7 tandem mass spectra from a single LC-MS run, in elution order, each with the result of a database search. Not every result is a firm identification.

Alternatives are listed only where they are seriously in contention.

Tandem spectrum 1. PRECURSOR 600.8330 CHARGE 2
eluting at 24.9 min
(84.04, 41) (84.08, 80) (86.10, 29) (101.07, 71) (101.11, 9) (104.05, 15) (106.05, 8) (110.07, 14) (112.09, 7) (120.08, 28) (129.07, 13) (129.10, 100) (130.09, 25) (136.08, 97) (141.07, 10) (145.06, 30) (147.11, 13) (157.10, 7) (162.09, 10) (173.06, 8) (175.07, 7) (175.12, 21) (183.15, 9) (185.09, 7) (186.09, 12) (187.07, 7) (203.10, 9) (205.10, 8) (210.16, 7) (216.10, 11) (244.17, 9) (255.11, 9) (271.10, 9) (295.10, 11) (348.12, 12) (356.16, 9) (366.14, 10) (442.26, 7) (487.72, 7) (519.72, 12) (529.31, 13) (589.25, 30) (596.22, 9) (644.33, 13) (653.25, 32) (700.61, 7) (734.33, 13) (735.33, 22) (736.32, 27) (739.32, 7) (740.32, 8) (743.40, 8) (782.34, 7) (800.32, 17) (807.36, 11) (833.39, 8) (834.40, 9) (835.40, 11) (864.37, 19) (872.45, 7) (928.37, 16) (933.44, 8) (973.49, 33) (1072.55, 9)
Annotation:
175.12 y1
529.31 y5
644.33 y6
743.40 y7
872.45 y8
973.49 y9
1072.55 y10
210.16 b2-H2O
101.11 a1
84.04 immonium E-H2O
84.08 immonium K-NH3
112.09 immonium R-NH3
Plausible peptides:
1. KVTEVDVSAPR 90%
Modifications: none | Neutral mass: 1199.651 Da

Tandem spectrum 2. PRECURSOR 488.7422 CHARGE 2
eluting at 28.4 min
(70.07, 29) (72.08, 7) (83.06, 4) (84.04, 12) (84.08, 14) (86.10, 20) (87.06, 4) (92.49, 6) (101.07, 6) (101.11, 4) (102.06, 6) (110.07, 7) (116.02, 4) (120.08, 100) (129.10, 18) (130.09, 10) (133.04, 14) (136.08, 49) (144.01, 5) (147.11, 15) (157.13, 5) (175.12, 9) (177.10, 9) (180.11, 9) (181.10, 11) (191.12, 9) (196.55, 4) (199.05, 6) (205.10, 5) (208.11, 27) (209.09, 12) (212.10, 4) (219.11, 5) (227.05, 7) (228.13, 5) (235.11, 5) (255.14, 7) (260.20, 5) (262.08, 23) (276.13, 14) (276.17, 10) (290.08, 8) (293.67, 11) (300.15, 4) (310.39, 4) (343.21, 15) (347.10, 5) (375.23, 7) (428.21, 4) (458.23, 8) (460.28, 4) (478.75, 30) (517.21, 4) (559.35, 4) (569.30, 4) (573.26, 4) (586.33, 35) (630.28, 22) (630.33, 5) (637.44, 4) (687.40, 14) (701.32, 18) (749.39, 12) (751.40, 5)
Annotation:
147.11 y1
260.20 y2
460.28 y4
559.35 y5
687.40 y7
290.08 b2
347.10 b3
517.21 b5
129.10 y1-H2O
130.09 y1-NH3
133.04 a1
262.08 a2
72.08 immonium V
84.04 immonium E-H2O
84.08 immonium K-NH3
86.10 immonium L/I
101.11 immonium K
102.06 immonium E
Plausible peptides:
1. C[+57.0215]EGAVEALK 99%
Modifications: carbamidomethylation on C1 | Neutral mass: 975.470 Da

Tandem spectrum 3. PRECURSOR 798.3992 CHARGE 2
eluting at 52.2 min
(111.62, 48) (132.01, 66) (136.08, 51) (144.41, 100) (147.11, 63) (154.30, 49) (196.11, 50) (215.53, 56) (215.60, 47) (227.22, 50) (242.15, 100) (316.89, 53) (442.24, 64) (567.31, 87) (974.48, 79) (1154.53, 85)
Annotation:
147.11 y1
567.31 y5
1154.53 y11
242.15 b2
136.08 immonium Y
Plausible peptides:
1. LQSLDQGSAEYGVTK 90%
Modifications: none | Neutral mass: 1594.784 Da

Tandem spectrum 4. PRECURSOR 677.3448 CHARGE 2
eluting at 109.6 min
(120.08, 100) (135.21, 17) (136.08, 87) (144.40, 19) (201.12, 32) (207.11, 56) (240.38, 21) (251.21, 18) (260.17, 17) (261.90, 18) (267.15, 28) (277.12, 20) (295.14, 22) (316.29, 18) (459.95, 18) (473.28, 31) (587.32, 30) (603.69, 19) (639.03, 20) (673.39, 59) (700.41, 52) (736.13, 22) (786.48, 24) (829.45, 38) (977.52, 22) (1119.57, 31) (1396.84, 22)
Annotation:
473.28 y4
673.39 y6
786.48 y7
1119.57 y10
207.11 a2
136.08 immonium Y
Plausible peptides:
1. YASDMLSLALNR 90%
Modifications: none | Neutral mass: 1352.675 Da

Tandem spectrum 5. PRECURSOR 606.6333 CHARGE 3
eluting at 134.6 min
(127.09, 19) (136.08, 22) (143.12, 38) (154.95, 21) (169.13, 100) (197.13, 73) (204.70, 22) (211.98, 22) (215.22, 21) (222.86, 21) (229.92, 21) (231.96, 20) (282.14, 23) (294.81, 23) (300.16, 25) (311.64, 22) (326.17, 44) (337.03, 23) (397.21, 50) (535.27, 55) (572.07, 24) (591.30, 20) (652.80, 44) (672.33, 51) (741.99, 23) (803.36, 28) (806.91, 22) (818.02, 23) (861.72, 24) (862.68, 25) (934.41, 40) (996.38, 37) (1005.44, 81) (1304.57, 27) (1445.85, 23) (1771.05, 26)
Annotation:
535.27 y4
672.33 y5
803.36 y6
934.41 y7
1005.44 y8
1304.57 y11
652.80 y11^2
143.12 a2
282.14 int. VEA-H2O
300.16 int. VEA
326.17 int. PVE
397.21 int. PVEA
Plausible peptides:
1. GLFPVEAVAMMHSIC[+57.0215]R 90%
Modifications: carbamidomethylation on C15 | Neutral mass: 1816.878 Da

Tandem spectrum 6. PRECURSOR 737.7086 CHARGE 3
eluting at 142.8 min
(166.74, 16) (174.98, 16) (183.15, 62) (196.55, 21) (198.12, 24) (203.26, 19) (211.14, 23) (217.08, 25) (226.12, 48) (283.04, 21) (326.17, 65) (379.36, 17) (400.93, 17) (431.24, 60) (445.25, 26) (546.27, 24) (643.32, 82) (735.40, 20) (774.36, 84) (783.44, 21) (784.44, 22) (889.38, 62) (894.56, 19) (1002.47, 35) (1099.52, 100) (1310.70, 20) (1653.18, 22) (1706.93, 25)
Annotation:
431.24 y4
546.27 y5
643.32 y6
774.36 y7
889.38 y8
1002.47 y9
1099.52 y10
217.08 b2
183.15 int. PI-CO
198.12 int. PQ-CO
211.14 int. PI
226.12 int. PQ
326.17 int. PLD
445.25 int. PIYA
Plausible peptides:
1. SEPQPIYALIPLDMPDANAR 90%
Modifications: none | Neutral mass: 2210.104 Da

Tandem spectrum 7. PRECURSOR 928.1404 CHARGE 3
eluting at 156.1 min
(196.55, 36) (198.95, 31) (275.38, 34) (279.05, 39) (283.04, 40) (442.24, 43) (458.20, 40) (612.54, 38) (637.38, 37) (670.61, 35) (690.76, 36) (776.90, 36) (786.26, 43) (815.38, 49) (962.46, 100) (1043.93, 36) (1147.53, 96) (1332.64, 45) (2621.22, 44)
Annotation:
815.38 y6
962.46 y7
1147.53 y9
442.24 int. IAAW
Plausible peptides:
1. EIAAWLAENGPISVALNAFAMQFYR 60%
Neutral mass: 2781.399 Da

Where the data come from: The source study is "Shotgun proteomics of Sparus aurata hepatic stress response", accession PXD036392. Sample origin: Sparus aurata. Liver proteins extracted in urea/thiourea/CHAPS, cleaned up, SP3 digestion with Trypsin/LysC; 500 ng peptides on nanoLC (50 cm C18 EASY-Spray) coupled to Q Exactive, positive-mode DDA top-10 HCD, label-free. Recorded for this sample: material: liver; trial: net handling; time: 45 days. Peptides were generated by digestion with trypsin. What were the spectra measured on? Q Exactive.